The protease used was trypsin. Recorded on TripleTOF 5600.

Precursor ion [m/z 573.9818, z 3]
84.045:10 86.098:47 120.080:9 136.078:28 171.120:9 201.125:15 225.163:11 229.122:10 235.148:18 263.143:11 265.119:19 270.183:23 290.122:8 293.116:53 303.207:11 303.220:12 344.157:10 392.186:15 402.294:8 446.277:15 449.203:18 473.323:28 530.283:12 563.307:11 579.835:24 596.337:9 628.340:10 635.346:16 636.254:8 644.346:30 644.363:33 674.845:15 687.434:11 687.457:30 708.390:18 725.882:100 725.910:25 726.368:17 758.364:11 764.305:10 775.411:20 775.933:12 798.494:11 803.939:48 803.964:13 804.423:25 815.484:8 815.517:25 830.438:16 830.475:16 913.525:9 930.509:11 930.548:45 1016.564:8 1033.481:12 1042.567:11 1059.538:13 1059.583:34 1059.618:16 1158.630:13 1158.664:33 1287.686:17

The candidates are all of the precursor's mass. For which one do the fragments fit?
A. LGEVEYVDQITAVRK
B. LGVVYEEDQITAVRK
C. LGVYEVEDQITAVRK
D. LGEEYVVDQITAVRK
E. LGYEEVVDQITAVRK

C
Looking at matched b and y ions, we get 8 for A, 12 for B, 16 for C, 8 for D and 8 for E.

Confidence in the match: 99%
Fragment ions: 84.05 E-H2O immonium, 86.10 L/I immonium, 136.08 Y immonium, 201.13 int(EV-CO), 229.12 int(EV), 235.15 int(VY-CO), 263.14 int(VY), 265.12 int(YE-CO), 270.18 b3, 293.12 int(YE), 303.22 y2, 392.19 int(VYE), 449.20 int(GVYE), 473.32 y4, 530.28 y9^2+, 579.84 y10^2+, 635.35 y11-H2O^2+, 644.35 y11^2+, 687.46 y6, 725.88 y12^2+, 775.41 y13^2+, 798.49 y7-NH3, 803.94 y14^2+, 815.52 y7, 913.53 y8-NH3, 930.55 y8, 1033.48 b9, 1042.57 y9-NH3, 1059.58 y9, 1158.66 y10, 1287.69 y11